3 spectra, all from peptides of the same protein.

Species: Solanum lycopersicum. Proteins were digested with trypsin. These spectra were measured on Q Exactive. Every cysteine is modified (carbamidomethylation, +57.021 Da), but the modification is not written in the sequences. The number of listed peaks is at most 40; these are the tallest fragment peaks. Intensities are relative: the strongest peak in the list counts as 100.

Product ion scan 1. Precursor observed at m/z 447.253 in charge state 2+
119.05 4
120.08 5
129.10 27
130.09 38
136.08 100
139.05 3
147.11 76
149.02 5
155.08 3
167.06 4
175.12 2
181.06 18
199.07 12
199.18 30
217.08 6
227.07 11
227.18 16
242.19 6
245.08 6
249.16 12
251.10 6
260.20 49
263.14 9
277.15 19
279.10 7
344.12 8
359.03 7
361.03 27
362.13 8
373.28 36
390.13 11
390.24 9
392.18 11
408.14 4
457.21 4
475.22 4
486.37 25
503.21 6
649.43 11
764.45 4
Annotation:
m/z 129.10: y1-H2O
m/z 130.09: y1-NH3
m/z 136.08: imm(Y)
m/z 147.11: y1
m/z 199.18: int. LL-CO
m/z 217.08: a2
m/z 227.07: b2-H2O
m/z 227.18: int. LL
m/z 242.19: y2-H2O
m/z 245.08: b2
m/z 249.16: int. YL-CO
m/z 251.10: int. DY-CO
m/z 260.20: y2
m/z 277.15: int. YL
m/z 279.10: int. DY
m/z 373.28: y3
m/z 390.13: b3-H2O
m/z 390.24: int. YLL
m/z 392.18: int. DYL
m/z 408.14: b3
m/z 486.37: y4
m/z 503.21: b4-H2O
m/z 649.43: y5
m/z 764.45: y6
Rank 1: EDYLLIK
Confidence in the match: high, 99%

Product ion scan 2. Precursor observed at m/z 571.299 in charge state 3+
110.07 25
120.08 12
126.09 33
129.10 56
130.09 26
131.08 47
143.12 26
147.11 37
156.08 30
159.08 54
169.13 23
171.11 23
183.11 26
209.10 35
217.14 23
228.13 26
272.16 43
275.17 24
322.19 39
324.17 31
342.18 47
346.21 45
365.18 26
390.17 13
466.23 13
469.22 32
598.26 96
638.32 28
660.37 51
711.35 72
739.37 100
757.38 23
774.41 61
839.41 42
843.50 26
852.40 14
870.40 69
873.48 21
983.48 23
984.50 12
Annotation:
m/z 110.07: imm(H)
m/z 129.10: y1-H2O
m/z 130.09: y1-NH3
m/z 147.11: y1
m/z 209.10: b2
m/z 228.13: int. QV
m/z 272.16: int. SIA
m/z 275.17: y2
m/z 322.19: b3
m/z 342.18: int. QVN
m/z 346.21: y3
m/z 390.17: int. LM(+15.99)E
m/z 469.22: b4
m/z 598.26: b5
m/z 660.37: y7
m/z 711.35: b6
m/z 757.38: y8-NH3
m/z 774.41: y8
m/z 839.41: b7
m/z 873.48: y9
Rank 1: AHLM(+15.99)EIQVNGGSIAQK
Confidence in the match: high, 99%

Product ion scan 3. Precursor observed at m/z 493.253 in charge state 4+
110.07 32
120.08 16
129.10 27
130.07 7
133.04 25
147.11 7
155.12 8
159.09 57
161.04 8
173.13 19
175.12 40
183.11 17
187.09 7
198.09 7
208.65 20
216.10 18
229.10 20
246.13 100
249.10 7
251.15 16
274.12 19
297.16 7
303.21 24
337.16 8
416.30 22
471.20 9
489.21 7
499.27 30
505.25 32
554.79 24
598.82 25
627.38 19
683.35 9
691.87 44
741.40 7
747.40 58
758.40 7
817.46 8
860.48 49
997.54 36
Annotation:
m/z 110.07: imm(H)
m/z 133.04: a1
m/z 159.09: imm(W)
m/z 175.12: y1
m/z 198.09: int. NT-H2O
m/z 208.65: y3++
m/z 216.10: int. NT
m/z 246.13: a2
m/z 251.15: int. HL
m/z 274.12: b2
m/z 303.21: y2
m/z 337.16: int. AQH
m/z 416.30: y3
m/z 471.20: b4-H2O
m/z 489.21: b4
m/z 499.27: y8++
m/z 554.79: y9-NH3++
m/z 598.82: y10++
m/z 683.35: y11-NH3++
m/z 691.87: y11++
m/z 741.40: y12++
m/z 747.40: y6
m/z 860.48: y7
m/z 997.54: y8
Rank 1: CLNTVWAQHLSEDIKR
Confidence in the match: high, 99%

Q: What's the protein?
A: Ribosomal protein L3 (RPL3, Q6SKP4).

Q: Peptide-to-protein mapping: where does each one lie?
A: CLNTVWAQHLSEDIKR (101-116), AHLMEIQVNGGSIAQK (179-194), EDYLLIK (323-329).

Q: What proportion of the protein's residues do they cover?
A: Covered residues: 39/389 (10%).